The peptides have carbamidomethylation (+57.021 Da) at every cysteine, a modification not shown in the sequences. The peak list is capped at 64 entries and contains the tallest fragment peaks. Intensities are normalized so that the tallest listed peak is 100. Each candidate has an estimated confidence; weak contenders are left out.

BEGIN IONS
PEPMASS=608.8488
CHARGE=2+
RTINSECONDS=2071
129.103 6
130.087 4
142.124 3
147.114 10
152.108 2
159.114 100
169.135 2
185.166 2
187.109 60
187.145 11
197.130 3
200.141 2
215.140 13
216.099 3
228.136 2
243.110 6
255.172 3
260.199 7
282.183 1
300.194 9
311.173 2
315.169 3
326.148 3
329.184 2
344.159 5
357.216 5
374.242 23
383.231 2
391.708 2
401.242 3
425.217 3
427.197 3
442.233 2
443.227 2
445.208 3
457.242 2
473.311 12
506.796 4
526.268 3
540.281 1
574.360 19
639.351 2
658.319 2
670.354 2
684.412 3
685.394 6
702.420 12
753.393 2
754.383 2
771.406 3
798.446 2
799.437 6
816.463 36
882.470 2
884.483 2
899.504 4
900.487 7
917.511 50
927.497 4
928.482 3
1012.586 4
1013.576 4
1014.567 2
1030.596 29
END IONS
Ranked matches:
#1 SVLTNQTVNLK [0.99]
Elemental formula: C52H93N15O18; Precursor error: +0.6 ppm; Protein's organism: Trichoplusia ni; Neutral mass: 1215.683 Da; Residues whose order the peaks leave open: S1-V2
Explained peaks:
147.114  y1
260.199  y2
374.242  y3
473.311  y4
574.360  y5
702.420  y6
816.463  y7
917.511  y8
1030.596  y9
187.109  b2
300.194  b3
401.242  b4
129.103  y1-18
130.087  y1-17
357.216  y3-17
684.412  y6-18
685.394  y6-17
798.446  y7-18
799.437  y7-17
899.504  y8-18
900.487  y8-17
1012.586  y9-18
1013.576  y9-17
506.796  y9-18^2
282.183  b3-18
383.231  b4-18
159.114  a2
187.145  LT-28 internal
197.130  LT-18 internal
200.141  NL-28 internal
215.140  LT internal
216.099  TN internal
228.136  NL internal
243.110  NQ internal
311.173  LTN-18 internal
315.169  TVN internal
326.148  TNQ-18 internal
329.184  LTN internal
344.159  TNQ internal
443.227  NQTV internal
445.208  TNQT internal
457.242  LTNQ internal

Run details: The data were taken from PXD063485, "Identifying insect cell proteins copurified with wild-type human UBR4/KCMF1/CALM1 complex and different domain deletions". Sample origin: Trichoplusia ni. Experimental condition: strain: High Five cells; material: purified recombinant human UBR4/KCMF1/CALM1 complex with copurified insect proteins; extract: HisTrap affinity and size-exclusion purification. The proteins were cleaved with trypsin. The spectra come from Orbitrap Exploris 480, and fragmentation was by HCD.